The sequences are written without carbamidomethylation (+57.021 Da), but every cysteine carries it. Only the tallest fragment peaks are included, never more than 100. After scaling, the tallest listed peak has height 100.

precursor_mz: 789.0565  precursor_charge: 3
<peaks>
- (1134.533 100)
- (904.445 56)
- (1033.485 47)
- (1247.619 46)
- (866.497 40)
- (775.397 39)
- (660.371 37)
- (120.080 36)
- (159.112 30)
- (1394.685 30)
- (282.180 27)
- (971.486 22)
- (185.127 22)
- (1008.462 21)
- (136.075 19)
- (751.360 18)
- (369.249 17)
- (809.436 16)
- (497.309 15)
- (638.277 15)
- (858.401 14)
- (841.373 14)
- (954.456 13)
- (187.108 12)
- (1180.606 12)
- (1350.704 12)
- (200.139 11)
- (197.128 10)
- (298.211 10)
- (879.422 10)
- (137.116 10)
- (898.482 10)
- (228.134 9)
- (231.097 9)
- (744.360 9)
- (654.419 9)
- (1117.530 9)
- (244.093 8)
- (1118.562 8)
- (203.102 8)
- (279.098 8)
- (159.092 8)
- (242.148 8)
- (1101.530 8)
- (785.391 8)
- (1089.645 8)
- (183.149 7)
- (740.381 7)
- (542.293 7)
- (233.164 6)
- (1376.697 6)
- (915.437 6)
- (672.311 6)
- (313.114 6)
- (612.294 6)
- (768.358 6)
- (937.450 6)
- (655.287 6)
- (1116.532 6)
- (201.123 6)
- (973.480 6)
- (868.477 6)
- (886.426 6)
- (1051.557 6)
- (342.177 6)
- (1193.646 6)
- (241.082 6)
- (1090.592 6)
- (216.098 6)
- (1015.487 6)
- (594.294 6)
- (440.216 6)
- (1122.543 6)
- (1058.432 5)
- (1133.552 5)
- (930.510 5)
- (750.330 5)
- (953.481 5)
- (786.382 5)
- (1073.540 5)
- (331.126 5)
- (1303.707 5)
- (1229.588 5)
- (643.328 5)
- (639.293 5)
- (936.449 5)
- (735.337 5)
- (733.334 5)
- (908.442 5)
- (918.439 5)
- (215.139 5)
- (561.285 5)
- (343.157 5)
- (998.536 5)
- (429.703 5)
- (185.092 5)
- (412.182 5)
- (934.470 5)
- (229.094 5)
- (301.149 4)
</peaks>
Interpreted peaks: 120.08 -> F immonium, 136.08 -> Y immonium, 159.11 -> a2, 185.13 -> y1, 187.11 -> b2, 197.13 -> int. IT-H2O, 200.14 -> int. LN-CO, 201.12 -> int. SL, 203.10 -> int. TE-CO, 215.14 -> int. IT, 216.10 -> int. NE-CO, 228.13 -> int. LN, 229.09 -> int. NN, 231.10 -> int. TE, 244.09 -> int. NE, 279.10 -> int. DY, 298.21 -> y2, 301.15 -> b3, 313.11 -> int. NES-H2O, 331.13 -> int. NES, 342.18 -> int. LNN, 369.25 -> y3, 412.18 -> b4-H2O, 497.31 -> y4, 612.29 -> b6-H2O, 660.37 -> y5, 744.36 -> b7, 775.40 -> y6, 841.37 -> b8-NH3, 858.40 -> b8, 886.43 -> y7-H2O, 904.45 -> y7, 953.48 -> b9-H2O, 954.46 -> b9-NH3, 971.49 -> b9, 1015.49 -> y8-H2O, 1033.49 -> y8, 1101.53 -> b10-NH3, 1116.53 -> y9-H2O, 1118.56 -> b10, 1134.53 -> y9, 1229.59 -> y10-H2O, 1247.62 -> y10, 1394.69 -> y11
Matches:
1. SVNESLNNLFITEEDYQALR[Label:13C(6)15N(4)] - 99%
Mods: a heavy SILAC label on R20 | Molecular formula: C96[13C]6H159N23[15N]4O37 | Theoretical neutral mass: 2364.1473 Da | Backbone bonds with an ion: 15 of 19 | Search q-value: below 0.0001 | Protein match: Clathrin heavy chain 1 (CLTC, Q00610) | Protein positions: 1462-1481 | Observed mass: 2364.148 Da | Order taken from the database: S1-V2, E4-N7

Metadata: The analysed material came from Homo sapiens. Sample details: strain: PC-3; material: cells; extract: streptavidin pull-down of APEX-biotinylated proteins; silac mix: light empty-vector APEX control and heavy APEX-G3BP1. Protease: trypsin. Acquisition: HCD on Orbitrap Fusion Lumos.